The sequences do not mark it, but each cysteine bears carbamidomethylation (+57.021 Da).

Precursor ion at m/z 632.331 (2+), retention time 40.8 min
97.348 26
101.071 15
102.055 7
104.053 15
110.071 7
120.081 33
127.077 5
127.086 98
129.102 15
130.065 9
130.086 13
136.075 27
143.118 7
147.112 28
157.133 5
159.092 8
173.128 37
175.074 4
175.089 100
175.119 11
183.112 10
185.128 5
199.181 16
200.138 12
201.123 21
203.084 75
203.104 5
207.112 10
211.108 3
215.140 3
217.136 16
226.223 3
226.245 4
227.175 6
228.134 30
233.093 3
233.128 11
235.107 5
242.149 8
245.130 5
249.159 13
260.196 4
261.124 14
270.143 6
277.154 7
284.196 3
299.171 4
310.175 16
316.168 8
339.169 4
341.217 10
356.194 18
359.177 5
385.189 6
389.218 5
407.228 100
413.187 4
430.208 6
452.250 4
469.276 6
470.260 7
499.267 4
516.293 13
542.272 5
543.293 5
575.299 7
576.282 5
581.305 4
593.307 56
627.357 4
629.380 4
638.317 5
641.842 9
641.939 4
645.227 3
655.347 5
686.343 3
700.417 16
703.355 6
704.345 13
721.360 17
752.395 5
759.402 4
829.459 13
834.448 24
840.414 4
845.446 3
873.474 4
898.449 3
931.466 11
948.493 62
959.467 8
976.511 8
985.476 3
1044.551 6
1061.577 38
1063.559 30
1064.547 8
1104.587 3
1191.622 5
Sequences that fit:
1. AMLNLQWPYK - 0.99
PTMs: none
Theoretical neutral mass: 1262.6482 Da
Share of listed intensity explained: 58%
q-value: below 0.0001
Neutral mass: 1262.647 Da
Residues whose order the peaks leave open: A1-M2
Ion assignments: {"101.071": "Imm-Q", "104.053": "Imm-M", "129.102": "y1-H2O", "130.086": "y1-NH3", "136.075": "Imm-Y", "147.112": "y1", "159.092": "Imm-W", "175.089": "a2", "200.138": "int. LN-CO", "203.084": "b2", "217.136": "int. ML-CO", "228.134": "int. LN", "233.128": "int. PY-CO", "242.149": "int. LQ", "245.130": "int. ML", "261.124": "int. PY", "310.175": "y2", "316.168": "b3", "341.217": "int. LNL", "356.194": "int. NLQ", "359.177": "int. MLN", "389.218": "y3-H2O", "407.228": "y3", "413.187": "b4-NH3", "430.208": "b4", "469.276": "int. LNLQ", "542.272": "int. NLQW", "543.293": "b5", "575.299": "y4-H2O", "576.282": "y4-NH3", "593.307": "y4", "704.345": "y5-NH3", "721.360": "y5", "834.448": "y6", "931.466": "y7-NH3", "948.493": "y7", "1044.551": "y8-NH3", "1061.577": "y8"}

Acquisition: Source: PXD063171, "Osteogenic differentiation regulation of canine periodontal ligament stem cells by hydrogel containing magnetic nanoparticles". Taxonomy: Canis lupus lupus. The study tests whether an injectable silk fibroin hydrogel containing magnetic nanohydroxyapatite and/or osteogenic growth peptide promotes osteogenic differentiation of canine periodontal ligament stem cells. Proteomics of cells cultured with the different hydrogel formulations was used to identify the signalling pathways involved. Proteins extracted in urea/TEAB with protease inhibitor (EasyPep kit), reduced with TCEP, alkylated with iodoacetamide, digested 3 h, cleaned up, dried and resuspended in 0.1% formic acid; analysed on a Q Exactive. The sample: material: periodontal ligament stem cells. For digestion, trypsin was used. Mass spectrometer: Q Exactive.